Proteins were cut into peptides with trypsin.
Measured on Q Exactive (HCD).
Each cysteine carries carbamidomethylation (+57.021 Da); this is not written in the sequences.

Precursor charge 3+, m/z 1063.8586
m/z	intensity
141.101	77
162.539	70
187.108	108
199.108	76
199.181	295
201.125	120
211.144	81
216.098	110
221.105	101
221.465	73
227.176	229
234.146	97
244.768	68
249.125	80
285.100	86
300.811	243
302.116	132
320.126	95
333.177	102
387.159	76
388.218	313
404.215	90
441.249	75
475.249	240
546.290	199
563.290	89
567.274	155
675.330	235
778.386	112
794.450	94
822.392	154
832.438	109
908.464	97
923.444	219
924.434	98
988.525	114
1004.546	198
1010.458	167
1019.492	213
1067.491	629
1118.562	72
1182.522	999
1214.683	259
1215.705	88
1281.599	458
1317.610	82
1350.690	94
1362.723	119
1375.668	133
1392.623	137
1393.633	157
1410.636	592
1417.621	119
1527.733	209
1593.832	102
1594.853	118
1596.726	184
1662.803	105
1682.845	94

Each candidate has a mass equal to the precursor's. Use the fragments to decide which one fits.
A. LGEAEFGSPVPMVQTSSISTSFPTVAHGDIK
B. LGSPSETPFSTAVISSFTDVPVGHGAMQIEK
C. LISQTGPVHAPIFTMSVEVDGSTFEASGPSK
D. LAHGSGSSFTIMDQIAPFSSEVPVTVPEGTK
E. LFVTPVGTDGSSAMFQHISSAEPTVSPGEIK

(C)

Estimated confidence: fairly confident
Fragment assignments:
234.15: y2
388.22: y4
475.25: y5
546.29: y6
675.33: y7
822.39: y8
923.44: y9
1067.49: y11
1182.52: y12
1281.60: y13
1410.64: y14
1596.73: y16
227.18: b2
1004.55: b10
1214.68: b12
1593.83: b15
1392.62: y14-H2O
1393.63: y14-NH3
832.44: b16-NH3²⁺
199.18: a2
187.11: SV internal
211.14: PI internal
216.10: SQ internal
249.13: FT internal
302.12: TMS-H2O internal
320.13: TMS internal